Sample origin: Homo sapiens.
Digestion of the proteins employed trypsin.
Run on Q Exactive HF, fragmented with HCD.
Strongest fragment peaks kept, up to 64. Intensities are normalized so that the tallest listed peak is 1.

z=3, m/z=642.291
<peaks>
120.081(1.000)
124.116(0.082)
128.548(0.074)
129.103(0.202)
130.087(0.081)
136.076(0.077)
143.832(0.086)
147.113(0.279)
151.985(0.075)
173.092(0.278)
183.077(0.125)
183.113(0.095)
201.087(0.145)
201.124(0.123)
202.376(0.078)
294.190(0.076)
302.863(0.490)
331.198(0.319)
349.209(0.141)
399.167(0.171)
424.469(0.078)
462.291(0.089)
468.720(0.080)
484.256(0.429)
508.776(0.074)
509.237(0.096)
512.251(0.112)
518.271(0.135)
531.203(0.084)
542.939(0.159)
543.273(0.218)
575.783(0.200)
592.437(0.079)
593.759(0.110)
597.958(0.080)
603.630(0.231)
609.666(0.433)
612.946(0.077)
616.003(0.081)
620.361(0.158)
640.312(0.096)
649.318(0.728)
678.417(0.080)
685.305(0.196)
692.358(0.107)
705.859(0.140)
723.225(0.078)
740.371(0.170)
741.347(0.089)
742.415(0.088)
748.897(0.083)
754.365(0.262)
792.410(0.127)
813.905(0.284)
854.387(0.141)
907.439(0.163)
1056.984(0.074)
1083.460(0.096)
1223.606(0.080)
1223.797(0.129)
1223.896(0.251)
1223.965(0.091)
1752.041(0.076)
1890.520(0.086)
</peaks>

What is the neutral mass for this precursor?
The neutral mass is 1923.851 Da, from (m/z − 1.00728) × 3.

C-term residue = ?
Lysine, i.e. K.

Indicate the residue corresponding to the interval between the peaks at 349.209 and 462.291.
gap=113.082; residue=leucine or isoleucine (L/I); residue mass=113.084

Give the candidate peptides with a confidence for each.
EAFS(ph)LFDKDGDGTITTK, 99%

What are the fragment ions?
120.081: F immonium
649.318: y12^2+
331.198: y3-18
813.905: y15-98^2+
147.113: y1
173.092: a2
129.103: y1-18
575.783: y11^2+
740.371: y14-98^2+
907.439: y9
620.361: y6
201.087: b2
349.209: y3
854.387: y15-17^2+
705.859: y13^2+
518.271: y10^2+
792.410: y8
183.077: b2-18
640.312: y12-18^2+
462.291: y4
130.087: y1-17

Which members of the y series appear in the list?
y1, y3, y4, y6, y8, y9, y10, y11, y12 and y13.

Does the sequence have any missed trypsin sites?
The peptide has 1, after K8.

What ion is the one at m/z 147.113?
The ion y1 gives the peak at m/z 147.113; it corresponds to the last residue (K), charge 1+.